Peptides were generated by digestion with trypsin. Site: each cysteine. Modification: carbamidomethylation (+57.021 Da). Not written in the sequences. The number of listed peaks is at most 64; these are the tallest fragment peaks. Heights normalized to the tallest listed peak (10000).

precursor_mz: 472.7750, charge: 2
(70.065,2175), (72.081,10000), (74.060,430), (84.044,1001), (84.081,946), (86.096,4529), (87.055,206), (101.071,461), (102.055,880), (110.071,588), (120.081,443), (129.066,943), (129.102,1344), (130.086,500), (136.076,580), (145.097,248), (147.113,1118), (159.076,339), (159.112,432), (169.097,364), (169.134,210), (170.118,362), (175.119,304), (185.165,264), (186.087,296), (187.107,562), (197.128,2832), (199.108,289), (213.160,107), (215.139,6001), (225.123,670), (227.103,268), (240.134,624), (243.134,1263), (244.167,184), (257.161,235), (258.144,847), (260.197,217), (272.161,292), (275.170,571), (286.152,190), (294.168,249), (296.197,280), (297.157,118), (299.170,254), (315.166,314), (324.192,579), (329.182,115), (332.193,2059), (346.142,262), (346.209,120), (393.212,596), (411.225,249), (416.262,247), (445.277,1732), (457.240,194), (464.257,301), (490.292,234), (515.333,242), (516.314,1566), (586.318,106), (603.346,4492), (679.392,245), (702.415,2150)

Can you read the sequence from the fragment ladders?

Precursor record: m/z 472.7750 | charge 2+ | neutral mass 943.535 Da.

y ions read from the C-terminal end; the starting point is water plus a proton (19.018):
y1 147.113: +128.095 = K
y2 275.170: +128.057 = Q
y3 332.193: +57.023 = G
y4 445.277: +113.084 = L/I
y5 516.314: +71.037 = A
y6 603.346: +87.032 = S
y7 702.415: +99.069 = V
Interval from the last y ion to the full peptide (MH+): 242.13 = a gap consistent with E + L/I, or K + N

Result: <242.13>VSALGQK, incomplete where a mass is shown. Any L could be I.

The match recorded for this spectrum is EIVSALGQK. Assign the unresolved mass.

EI weighs 242.127, for the gap of 242.13.
Total: 943.534 Da calculated, 943.535 Da from the precursor.

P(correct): 99%
What each peak is: [(147.113, "y1+"), (275.170, "y2+"), (332.193, "y3+"), (445.277, "y4+"), (516.314, "y5+"), (603.346, "y6+"), (702.415, "y7+"), (243.134, "b2+"), (129.102, "y1-H2O+"), (130.086, "y1-NH3+"), (257.161, "y2-H2O+"), (258.144, "y2-NH3+"), (315.166, "y3-NH3+"), (586.318, "y6-NH3+"), (225.123, "b2-H2O+"), (324.192, "b3-H2O+"), (411.225, "b4-H2O+"), (102.055, "a1+"), (215.139, "a2+"), (464.257, "parent-NH3++"), (159.076, "internal SA"), (159.112, "internal VS-CO"), (169.097, "internal VS-H2O"), (185.165, "internal IV-CO"), (186.087, "internal GQ"), (187.107, "internal VS"), (213.160, "internal IV"), (272.161, "internal SAL"), (299.170, "internal LGQ"), (329.182, "internal SALG"), (72.081, "imm. V"), (84.044, "imm. E-H2O"), (84.081, "imm. K-NH3"), (86.096, "imm. L/I"), (101.071, "imm. Q")]